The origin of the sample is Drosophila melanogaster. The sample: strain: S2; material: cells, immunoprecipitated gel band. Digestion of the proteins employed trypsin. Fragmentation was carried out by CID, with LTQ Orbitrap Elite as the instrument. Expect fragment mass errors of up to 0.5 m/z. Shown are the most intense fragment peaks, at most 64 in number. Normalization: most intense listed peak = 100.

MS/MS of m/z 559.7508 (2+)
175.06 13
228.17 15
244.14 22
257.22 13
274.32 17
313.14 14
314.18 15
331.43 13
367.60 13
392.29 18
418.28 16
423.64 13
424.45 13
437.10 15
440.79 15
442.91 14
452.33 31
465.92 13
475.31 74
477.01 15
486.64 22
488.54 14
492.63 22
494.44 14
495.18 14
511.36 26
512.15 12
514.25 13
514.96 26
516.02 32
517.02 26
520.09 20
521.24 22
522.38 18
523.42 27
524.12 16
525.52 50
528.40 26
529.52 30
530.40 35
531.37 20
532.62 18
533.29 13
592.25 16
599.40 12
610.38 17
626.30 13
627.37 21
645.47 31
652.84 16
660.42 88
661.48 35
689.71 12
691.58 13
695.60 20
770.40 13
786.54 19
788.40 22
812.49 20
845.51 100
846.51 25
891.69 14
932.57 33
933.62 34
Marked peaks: 418.28 y3, 475.31 y4, 660.42 y6, 788.40 y7, 845.51 y8, 932.57 y9, 770.40 y7-H2O, 313.14 b3-H2O, 626.30 b6-H2O, 627.37 b6-NH3, 661.48 y6 isotope, 846.51 y8 isotope
Candidates, best first:
  WSGQNAGQDR (99%)
Modifications: none | Theoretical neutral mass: 1117.4901 Da | Bonds covered: 6 of 9 | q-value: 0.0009 | Species: Drosophila melanogaster | Peptide ends: one end was not made by the enzyme | Stretches of unproven order: N5-A6, Q8-R10